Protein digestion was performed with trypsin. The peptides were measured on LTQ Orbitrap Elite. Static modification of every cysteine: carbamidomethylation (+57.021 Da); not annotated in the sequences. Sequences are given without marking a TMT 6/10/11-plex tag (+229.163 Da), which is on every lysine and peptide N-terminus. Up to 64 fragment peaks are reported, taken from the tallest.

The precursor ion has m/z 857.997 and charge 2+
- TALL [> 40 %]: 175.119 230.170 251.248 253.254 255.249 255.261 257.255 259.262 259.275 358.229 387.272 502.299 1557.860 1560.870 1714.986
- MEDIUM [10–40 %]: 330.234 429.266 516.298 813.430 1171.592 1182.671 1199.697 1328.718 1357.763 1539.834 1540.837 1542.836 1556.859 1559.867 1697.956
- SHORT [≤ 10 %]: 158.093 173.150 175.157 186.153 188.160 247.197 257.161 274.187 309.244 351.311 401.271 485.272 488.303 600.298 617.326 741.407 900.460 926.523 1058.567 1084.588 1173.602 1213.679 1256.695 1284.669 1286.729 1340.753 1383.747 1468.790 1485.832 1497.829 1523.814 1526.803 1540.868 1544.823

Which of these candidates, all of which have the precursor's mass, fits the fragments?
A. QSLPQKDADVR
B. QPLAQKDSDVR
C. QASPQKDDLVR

C
Matched ions (b and y): 5 for A, 5 for B and 14 for C.

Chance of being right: 0.99
Assignments:
- 175.119: y1+
- 274.187: y2+
- 387.272: y3+
- 502.299: y4+
- 617.326: y5+
- 1199.697: y8+
- 1286.729: y9+
- 1357.763: y10+
- 358.229: b1+
- 429.266: b2+
- 516.298: b3+
- 741.407: b5+
- 1328.718: b8+
- 1540.868: b10+
- 158.093: y1-NH3+
- 257.161: y2-NH3+
- 485.272: y4-NH3+
- 600.298: y5-NH3+
- 1182.671: y8-NH3+
- 330.234: a1+
- 401.271: a2+
- 488.303: a3+
- 1714.986: parent+
- 813.430: internal-PQKDD
- 230.170: tag ion